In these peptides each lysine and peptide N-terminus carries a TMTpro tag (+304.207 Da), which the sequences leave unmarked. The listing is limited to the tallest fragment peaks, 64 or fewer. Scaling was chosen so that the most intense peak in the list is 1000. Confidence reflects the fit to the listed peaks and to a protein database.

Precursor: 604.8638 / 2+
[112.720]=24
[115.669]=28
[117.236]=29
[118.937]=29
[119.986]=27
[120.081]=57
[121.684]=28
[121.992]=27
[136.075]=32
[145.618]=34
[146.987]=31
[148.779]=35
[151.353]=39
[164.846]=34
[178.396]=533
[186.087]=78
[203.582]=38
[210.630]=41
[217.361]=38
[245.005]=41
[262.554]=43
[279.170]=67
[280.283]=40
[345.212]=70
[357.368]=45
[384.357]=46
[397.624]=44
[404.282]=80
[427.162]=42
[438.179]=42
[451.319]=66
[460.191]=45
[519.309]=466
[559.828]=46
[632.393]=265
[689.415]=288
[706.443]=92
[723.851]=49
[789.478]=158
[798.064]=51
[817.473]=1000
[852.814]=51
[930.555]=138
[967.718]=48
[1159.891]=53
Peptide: VDIGQIIF
Assignment confidence: high
Close rivals: nothing close
PTMs: only the fixed ones | Molecular formula: C51[13C]7H94N10[15N]2O15 | Theoretical neutral mass: 1207.7137 Da | Cleavages seen: 6 of 7 | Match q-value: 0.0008 | Protein match: Large ribosomal subunit protein uL16 (RPL10, P41805) | Protein's organism: Saccharomyces cerevisiae | Neutral mass: 1207.713 Da | Cleavage: one end was not made by the enzyme
Identified fragments: [(279.170, "y2"), (404.282, "b1"), (519.309, "b2"), (632.393, "b3"), (689.415, "b4"), (817.473, "b5"), (930.555, "b6"), (789.478, "a5"), (186.087, "int GQ"), (120.081, "imm(F)")]

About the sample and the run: Sample source (organism): Saccharomyces cerevisiae. Experimental condition: strain: W303; material: cells; genotype: wild type; medium: YEPD (yeast extract, peptone, glucose); method: TMT isobaric labelling. Enzyme: trypsin. MS2 fragmentation method: HCD.